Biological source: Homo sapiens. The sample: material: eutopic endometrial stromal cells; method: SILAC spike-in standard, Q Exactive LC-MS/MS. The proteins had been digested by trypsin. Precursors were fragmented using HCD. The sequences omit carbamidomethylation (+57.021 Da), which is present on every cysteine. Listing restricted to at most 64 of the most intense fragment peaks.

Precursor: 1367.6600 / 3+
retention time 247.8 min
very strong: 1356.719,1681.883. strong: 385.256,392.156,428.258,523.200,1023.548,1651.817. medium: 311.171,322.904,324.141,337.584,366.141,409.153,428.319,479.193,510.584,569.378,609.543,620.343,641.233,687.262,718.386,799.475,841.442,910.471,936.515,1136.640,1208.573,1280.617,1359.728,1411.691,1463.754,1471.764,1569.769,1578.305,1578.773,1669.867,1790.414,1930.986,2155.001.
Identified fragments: 385.256 [y3 +PLR]; 569.378 [y5 +LA]; 799.475 [y7 +TE]; 936.515 [y8 +H]; 1023.548 [y9 +S]; 1136.640 [y10 +L]; 1356.719 [y12 +GY]; 1471.764 [y13 +D]; 1681.883 [y15 +PI]; 841.442 [y15++]; 1411.691 [y24++]; 1578.305 [y27++ +PVH]; 1651.817 [y28++ +F]; 392.156 [b3 +NYN]; 523.200 [b4 +M]; 2155.001 [b17]; 1569.769 [y27-NH3++]; 409.153 [int. YNM]
Proposed sequence: NYNMYIFPVHWQFGQ[Deamidated]LDQHPIDGYLSHTELAPLR [outside chance]; else NYNMYIFPVHWQ[Deamidated]FGQLDQHPIDGYLSHTELAPLR [outside chance]; else NYNMYIFPVHWQFGQLDQ[Deamidated]HPIDGYLSHTELAPLR [outside chance]
These differ only in where the modification sits.